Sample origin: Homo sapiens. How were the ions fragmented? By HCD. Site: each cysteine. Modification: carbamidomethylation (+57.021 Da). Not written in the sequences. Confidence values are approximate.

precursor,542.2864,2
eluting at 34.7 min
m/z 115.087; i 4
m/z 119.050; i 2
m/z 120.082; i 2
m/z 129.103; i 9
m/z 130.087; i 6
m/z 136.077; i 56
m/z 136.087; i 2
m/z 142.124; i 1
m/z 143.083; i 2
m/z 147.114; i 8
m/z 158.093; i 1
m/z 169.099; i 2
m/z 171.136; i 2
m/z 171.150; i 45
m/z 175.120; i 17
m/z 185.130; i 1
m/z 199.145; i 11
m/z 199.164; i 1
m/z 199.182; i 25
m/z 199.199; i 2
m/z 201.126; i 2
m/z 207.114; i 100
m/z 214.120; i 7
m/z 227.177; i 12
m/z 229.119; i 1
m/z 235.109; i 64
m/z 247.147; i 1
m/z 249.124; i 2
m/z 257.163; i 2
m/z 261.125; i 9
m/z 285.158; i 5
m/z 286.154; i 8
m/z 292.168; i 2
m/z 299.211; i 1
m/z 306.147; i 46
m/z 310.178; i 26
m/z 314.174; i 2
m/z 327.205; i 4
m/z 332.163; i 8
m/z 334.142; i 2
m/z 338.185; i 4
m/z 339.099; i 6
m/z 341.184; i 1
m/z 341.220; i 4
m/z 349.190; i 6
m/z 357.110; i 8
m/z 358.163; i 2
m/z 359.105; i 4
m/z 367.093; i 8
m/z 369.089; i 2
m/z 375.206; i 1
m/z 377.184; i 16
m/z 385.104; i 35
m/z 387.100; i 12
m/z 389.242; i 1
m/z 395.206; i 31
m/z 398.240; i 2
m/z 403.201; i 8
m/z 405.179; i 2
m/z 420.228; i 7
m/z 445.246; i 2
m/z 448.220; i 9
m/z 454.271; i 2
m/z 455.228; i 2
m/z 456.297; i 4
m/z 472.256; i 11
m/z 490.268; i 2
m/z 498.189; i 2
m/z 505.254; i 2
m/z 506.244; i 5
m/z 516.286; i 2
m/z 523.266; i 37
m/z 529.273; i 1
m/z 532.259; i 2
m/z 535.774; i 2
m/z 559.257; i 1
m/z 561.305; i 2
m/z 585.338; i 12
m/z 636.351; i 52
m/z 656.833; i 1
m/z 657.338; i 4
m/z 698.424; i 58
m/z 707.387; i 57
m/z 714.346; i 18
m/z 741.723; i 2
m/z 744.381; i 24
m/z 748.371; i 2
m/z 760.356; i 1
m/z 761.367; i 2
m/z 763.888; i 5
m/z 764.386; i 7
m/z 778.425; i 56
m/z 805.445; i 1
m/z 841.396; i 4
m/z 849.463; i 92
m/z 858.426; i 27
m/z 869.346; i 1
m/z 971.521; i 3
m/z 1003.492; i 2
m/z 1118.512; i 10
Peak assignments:
y1: 175.120
y2: 338.185
y3: 395.206
y4: 523.266
y5: 636.351
y6: 707.387
y7: 778.425
y8: 849.463
b2: 235.109
b3: 306.147
b4: 377.184
b5: 448.220
b6: 561.305
y1-NH3: 158.093
y4-H2O: 505.254
a2: 207.114
a4: 349.190
a5: 420.228
internal AA-CO: 115.087
internal AA: 143.083
internal AL: 185.130
internal AAA: 214.120
internal AAAL: 327.205
imm(Y): 136.077
Best hit: AYAAALQGYR
Estimated probability: 99%
PTMs: none; Calculated mass: 1082.5509 Da; Precursor mass error: +6.8 ppm; Intensity explained: 57%; Bonds covered: 8 of 9; Neutral mass: 1082.558 Da; Residues the ladder does not order: A1-Y2